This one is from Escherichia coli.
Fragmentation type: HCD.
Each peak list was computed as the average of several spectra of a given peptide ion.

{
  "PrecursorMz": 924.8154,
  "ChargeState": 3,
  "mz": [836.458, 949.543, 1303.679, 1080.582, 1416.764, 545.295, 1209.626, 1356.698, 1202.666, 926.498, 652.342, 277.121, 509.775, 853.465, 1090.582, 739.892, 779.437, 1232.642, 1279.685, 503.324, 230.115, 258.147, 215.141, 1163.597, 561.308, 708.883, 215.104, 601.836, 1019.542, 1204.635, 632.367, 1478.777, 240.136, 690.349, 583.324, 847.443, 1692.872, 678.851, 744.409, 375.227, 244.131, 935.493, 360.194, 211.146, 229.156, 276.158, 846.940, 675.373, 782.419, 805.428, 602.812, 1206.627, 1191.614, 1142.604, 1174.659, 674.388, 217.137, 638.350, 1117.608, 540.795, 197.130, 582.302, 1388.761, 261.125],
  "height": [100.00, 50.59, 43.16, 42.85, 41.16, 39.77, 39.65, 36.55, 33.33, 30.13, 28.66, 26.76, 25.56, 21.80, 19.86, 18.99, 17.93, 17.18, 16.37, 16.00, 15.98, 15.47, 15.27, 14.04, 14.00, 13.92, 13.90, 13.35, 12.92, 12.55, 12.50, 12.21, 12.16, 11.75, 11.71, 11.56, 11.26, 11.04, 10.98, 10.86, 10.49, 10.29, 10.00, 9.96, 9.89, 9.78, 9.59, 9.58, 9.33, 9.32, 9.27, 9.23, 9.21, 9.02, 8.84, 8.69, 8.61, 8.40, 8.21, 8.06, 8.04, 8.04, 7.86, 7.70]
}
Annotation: 276.158 y2 +EK, 375.227 y3 +V, 503.324 y4 +K, 632.367 y5 +E, 779.437 y6 +F, 836.458 y7 +G, 949.543 y8 +L, 1080.582 y9 +M, 540.795 y9 2+, 1209.626 y10 +E, 1356.698 y11 +F, 678.851 y11 2+, 1279.685 y21 2+, 853.465 y21 3+, 215.104 b2 +VD, 744.409 b6, 1117.608 b9 +PLY, 1232.642 b10 +D, 1303.679 b11 +A, 652.342 b11 2+, 1416.764 b12 +L, 708.883 b12 2+, 782.419 b13 2+ +F, 1692.872 b14 +E, 846.940 b14 2+, 258.147 y2-H2O, 1191.614 y10-H2O, 1204.635 a10, 1388.761 a12, 211.146 PL internal, 261.125 PY internal, 277.121 FE internal, 847.443 b14 2+ isotope
Ranking:
* VDPYLRPLYDALFEMLGFEKVEK	confident, 99%
Mods: none | Organism: Escherichia coli